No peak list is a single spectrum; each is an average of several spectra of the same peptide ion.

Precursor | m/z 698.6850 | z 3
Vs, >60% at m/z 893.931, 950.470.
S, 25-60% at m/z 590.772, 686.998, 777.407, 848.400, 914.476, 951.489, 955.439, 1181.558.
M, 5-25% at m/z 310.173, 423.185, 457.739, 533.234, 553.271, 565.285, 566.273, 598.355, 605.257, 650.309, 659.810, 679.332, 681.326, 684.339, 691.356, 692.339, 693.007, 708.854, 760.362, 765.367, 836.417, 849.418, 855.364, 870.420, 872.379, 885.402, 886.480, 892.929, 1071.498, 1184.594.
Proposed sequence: GHLDQLLHPQFENPSAYK (prob. 99%)
Molecular formula: C95H140N26O28
Calculated mass: 2093.0330 Da
Matched intensity: 60%
Backbone bonds with an ion: 9 of 17
Peaks accounted for:
- y2, 310.173
- y5, 565.285
- y6, 679.332
- y8, 955.439
- y10++, 590.772
- y14++, 836.417
- y15++, 893.931
- y16++, 950.470
- b7, 777.407
- b8, 914.476
- b8++, 457.739
- b13++, 765.367
- b16++, 892.929
- y11-H2O++, 650.309
- b5-H2O, 533.234
- b15-H2O++, 848.400
- a8, 886.480
- precursor-NH3+++, 693.007

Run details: The sample was prepared from Zea mays. The spectra were recorded with CID fragmentation.